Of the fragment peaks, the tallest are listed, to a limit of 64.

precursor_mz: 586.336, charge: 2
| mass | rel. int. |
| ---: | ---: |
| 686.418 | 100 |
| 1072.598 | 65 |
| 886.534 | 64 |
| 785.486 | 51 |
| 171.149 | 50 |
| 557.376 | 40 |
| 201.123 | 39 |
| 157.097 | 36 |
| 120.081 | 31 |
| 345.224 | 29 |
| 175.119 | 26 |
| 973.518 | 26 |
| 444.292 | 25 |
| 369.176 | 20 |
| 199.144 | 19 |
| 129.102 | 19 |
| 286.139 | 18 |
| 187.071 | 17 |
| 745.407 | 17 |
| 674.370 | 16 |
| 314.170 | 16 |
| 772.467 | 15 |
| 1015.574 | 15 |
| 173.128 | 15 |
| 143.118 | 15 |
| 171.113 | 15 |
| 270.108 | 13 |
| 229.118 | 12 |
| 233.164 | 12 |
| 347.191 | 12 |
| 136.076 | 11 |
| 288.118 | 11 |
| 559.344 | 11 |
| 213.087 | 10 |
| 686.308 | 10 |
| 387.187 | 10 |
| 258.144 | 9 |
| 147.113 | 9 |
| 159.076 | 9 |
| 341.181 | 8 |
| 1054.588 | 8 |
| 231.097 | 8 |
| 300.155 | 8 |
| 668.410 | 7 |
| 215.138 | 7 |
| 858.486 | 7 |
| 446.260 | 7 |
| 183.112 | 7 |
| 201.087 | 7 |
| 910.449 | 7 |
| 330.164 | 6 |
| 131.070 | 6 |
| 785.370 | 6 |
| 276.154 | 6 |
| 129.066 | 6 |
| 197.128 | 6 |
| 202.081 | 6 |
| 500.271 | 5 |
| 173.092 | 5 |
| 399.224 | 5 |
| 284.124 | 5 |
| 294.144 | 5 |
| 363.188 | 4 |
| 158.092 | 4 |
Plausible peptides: {"VGETVELVGLR": "99%"}
Calculated mass: 1170.6608 Da | Order not shown by the fragments: G9-L10
Fragment annotation:
- 129.102: a(2)
- 143.118: internal-GL-CO
- 157.097: b(2)
- 158.092: y(1)-NH3
- 159.076: internal-GE-CO
- 171.113: internal-GL
- 173.128: internal-TV-CO
- 175.119: y(1)
- 183.112: internal-TV-H2O
- 187.071: internal-GE
- 201.123: internal-TV
- 213.087: internal-ET-H2O
- 229.118: internal-VE
- 231.097: internal-ET
- 258.144: a(3)
- 270.108: internal-GET-H2O
- 286.139: b(3)
- 288.118: internal-GET
- 330.164: internal-ETV
- 345.224: y(3)
- 369.176: b(4)-H2O
- 387.187: b(4)
- 399.224: internal-ELVG
- 444.292: y(4)
- 557.376: y(5)
- 668.410: y(6)-H2O
- 686.418: y(6)
- 785.486: y(7)
- 886.534: y(8)
- 1015.574: y(9)
- 1054.588: y(10)-H2O
- 1072.598: y(10)

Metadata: The material is from Marchantia polymorpha. Peptides were produced with trypsin as the protease. The measurements used Orbitrap Exploris 480 as the mass spectrometer and HCD for fragmentation.